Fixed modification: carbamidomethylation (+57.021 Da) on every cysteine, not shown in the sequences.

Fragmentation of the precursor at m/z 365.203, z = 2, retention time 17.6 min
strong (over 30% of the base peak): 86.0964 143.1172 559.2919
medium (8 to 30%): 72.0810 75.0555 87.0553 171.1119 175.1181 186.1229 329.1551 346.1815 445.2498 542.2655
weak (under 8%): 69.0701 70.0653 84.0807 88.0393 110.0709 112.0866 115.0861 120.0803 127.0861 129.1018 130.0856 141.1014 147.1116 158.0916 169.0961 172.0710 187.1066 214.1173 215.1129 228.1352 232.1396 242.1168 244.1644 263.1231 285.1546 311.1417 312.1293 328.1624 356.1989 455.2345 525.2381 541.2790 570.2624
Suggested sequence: GINVNGR (0.99)
Mods: none
Explained intensity: 82%
Bond coverage: 5 of 6
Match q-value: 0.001
From protein: SLC9A3R1 (MEDL_3036, A0A8S3PUB7)
Protein's organism: Mytilus edulis
Residues the ladder does not order: G1-I2
Fragment annotation:
175.1181	y1
232.1396	y2
346.1815	y3
445.2498	y4
559.2919	y5
171.1119	b2
285.1546	b3
158.0916	y1-17
215.1129	y2-17
329.1551	y3-17
542.2655	y5-17
143.1172	a2
356.1989	p-18^2
172.0710	int NG
186.1229	int NV-28
214.1173	int NV
228.1352	int IN
328.1624	int NVN
72.0810	imm. V
86.0964	imm. L/I
87.0553	imm. N
112.0866	imm. R-17

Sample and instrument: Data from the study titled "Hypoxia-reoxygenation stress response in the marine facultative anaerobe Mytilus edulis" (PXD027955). Biological source: Mytilus edulis. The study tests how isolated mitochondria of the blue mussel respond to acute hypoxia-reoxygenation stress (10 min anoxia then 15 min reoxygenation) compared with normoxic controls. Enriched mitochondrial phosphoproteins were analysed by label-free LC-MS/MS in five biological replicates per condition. Digestive gland mitochondria; Pro-Q Diamond phosphoprotein enrichment; short SDS-PAGE, in-gel reduction, alkylation, trypsin digestion, StageTip cleanup; nano-LC reversed phase ESI-MS/MS on Q Exactive Plus, label-free. The digest was prepared with trypsin.